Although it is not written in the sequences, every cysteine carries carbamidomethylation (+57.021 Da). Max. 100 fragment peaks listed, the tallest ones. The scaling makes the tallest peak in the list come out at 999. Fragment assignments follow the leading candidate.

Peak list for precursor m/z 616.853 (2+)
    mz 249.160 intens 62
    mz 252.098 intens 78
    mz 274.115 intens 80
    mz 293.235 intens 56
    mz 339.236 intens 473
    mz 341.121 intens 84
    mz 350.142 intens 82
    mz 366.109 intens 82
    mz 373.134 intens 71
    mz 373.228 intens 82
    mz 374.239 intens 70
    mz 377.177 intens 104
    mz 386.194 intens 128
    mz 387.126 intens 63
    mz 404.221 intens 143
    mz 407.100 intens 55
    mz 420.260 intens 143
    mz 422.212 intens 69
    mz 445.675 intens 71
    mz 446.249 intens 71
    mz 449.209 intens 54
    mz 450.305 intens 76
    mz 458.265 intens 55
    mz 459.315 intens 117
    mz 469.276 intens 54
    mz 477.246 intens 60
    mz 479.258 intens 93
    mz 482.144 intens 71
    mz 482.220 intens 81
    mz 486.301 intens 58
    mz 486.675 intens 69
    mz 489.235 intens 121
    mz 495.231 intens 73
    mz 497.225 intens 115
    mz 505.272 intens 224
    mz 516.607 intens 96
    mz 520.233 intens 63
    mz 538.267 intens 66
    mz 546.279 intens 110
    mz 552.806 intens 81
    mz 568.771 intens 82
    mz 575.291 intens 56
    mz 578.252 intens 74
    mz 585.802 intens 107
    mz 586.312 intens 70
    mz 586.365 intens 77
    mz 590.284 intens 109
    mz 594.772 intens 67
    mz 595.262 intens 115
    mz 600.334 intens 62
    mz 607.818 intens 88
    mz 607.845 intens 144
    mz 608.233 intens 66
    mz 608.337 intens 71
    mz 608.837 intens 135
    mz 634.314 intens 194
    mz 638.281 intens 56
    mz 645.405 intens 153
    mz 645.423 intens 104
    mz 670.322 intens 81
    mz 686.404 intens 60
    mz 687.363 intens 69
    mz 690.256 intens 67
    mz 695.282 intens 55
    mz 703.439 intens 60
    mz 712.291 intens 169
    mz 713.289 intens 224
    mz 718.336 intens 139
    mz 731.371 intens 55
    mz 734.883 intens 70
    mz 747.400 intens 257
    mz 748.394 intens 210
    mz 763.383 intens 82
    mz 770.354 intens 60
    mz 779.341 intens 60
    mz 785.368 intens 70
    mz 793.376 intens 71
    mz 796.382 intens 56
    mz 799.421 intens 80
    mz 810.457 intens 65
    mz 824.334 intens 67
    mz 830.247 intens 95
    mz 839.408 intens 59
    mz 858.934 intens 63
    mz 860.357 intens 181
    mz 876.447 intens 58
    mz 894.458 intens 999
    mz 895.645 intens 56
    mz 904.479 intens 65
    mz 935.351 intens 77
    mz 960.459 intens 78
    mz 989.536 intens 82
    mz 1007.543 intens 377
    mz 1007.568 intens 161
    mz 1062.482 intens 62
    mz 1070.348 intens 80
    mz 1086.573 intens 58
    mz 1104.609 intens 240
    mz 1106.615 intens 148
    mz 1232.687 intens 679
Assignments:
y3+: 404.221
y4+: 505.272
y5+: 634.314
y6+: 747.400
y7+: 894.458
y8+: 1007.543
y9+: 1104.609
y9++: 552.806
b3+: 339.236
b4+: 486.301
y7-H2O+: 876.447
y8-H2O+: 989.536
y9-H2O+: 1086.573
b4-NH3+: 469.276
p-H2O++: 607.845
p-NH3++: 608.337
p+: 1232.687
int. IFL: 374.239
int. PIFLE: 600.334
Best candidate: KPIFLETTQR, probability 0.99
Modifications: none; Elemental formula: C56H93N15O16; Calculated mass: 1231.6925 Da; Matched intensity: 38%; Measured neutral mass: 1231.691 Da; Residues the ladder does not order: T8-R10

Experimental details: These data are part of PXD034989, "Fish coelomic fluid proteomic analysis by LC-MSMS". The sample was digested using trypsin. Acquisition was done on timsTOF Pro.